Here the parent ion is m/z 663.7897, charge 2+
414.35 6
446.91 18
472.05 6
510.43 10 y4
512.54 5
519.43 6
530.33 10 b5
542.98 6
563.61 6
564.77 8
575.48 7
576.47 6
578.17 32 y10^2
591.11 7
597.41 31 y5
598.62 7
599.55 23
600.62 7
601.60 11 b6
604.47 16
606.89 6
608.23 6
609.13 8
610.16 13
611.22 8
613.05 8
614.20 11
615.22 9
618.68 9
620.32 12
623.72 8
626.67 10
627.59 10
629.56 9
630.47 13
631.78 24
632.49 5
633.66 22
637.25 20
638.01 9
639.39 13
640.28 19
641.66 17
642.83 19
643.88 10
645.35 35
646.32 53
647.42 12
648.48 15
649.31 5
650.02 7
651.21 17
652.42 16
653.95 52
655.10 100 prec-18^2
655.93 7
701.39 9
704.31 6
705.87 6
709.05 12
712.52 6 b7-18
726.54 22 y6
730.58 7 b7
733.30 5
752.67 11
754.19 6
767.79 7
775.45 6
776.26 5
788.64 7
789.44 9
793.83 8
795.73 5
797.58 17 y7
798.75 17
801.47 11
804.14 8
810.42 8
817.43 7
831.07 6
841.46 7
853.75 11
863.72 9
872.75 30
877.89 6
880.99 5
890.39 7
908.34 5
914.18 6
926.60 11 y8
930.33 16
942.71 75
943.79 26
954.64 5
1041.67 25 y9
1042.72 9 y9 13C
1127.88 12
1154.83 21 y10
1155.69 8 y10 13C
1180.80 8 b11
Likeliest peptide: TALDEAESSM[+15.9949]EK
Match confidence: confident, 99%
Modified residues: oxidation on M10
Elemental formula: C52H87N13O25S
Theoretical neutral mass: 1325.5657 Da
Precursor mass error: -0.6 ppm
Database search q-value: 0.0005
From protein: Methyltransferase domain-containing protein (SELMODRAFT_440291, D8RAS3)
Protein positions: 104-115
Protein's organism: Selaginella moellendorffii
Observed mass: 1325.565 Da

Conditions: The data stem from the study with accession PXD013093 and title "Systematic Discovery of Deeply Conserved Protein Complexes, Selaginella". Sample organism: Selaginella moellendorffii. Sample details: run type: fraction series; material: green tissue; extract: native protein extract, size exclusion chromatography; fraction: SEC fraction 23. Digestion enzyme: trypsin. The experiment used Orbitrap Fusion Lumos as its mass spectrometer. Fragments were measured at unit resolution, so match them within 0.5 m/z.